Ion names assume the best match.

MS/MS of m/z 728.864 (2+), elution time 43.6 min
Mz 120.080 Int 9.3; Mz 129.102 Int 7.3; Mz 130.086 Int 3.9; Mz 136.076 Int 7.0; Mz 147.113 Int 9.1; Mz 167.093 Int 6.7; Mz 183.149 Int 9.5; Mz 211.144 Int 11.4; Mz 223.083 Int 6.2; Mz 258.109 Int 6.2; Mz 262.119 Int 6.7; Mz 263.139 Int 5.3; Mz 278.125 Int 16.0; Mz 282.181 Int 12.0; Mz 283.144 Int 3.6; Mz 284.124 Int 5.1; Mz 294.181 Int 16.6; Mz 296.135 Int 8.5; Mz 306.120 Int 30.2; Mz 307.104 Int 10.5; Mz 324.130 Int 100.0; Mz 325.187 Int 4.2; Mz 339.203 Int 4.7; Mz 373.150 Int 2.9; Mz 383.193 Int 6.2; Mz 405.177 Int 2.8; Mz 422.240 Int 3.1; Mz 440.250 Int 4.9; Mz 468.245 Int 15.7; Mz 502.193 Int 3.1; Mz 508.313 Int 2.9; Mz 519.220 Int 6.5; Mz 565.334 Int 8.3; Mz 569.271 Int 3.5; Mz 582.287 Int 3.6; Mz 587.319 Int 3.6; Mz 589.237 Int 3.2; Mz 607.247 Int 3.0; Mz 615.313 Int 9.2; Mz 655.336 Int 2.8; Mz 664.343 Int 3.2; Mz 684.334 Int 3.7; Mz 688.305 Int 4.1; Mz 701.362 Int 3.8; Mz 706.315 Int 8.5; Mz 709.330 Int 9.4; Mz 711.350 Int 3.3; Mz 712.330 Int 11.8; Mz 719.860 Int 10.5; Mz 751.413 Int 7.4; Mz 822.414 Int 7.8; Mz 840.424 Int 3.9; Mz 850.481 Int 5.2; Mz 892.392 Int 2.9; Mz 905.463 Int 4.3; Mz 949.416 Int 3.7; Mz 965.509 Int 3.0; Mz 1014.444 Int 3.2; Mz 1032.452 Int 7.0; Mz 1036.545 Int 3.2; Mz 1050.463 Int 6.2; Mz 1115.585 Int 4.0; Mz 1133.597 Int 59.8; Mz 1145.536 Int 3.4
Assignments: 147.113 is y1 +K, 294.181 is y2 +F, 508.313 is y4 +TI, 565.334 is y5 +G, 751.413 is y6 +W, 850.481 is y7 +V, 965.509 is y8 +D, 1036.545 is y9 +A, 1133.597 is y10 +P, 664.343 is y11 2+ +H(cam), 324.130 is b2 +EH(cam), 607.247 is b5 +PAD, 706.315 is b6 +V, 892.392 is b7 +W, 949.416 is b8 +G, 1050.463 is b9 +T, 129.102 is y1-H2O, 130.086 is y1-NH3, 1115.585 is y10-H2O, 655.336 is y11-H2O 2+, 306.120 is b2-H2O, 589.237 is b5-H2O, 688.305 is b6-H2O, 1032.452 is b9-H2O, 1145.536 is b10-H2O, 296.135 is a2, 719.860 is parent-H2O 2+, 284.124 is internal PAD, 383.193 is internal PADV, 569.271 is internal PADVW, 120.080 is imm F
Putative peptide: EH(cam)PADVWGTIFK
Probability correct: 75%
Neutral mass: 1455.713 Da

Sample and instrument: Organism of origin: Prevotella intermedia ATCC 25611 = DSM 20706. Sample conditions: strain: ATCC 25611. The proteins were cleaved with trypsin. Acquired on Orbitrap Fusion Lumos.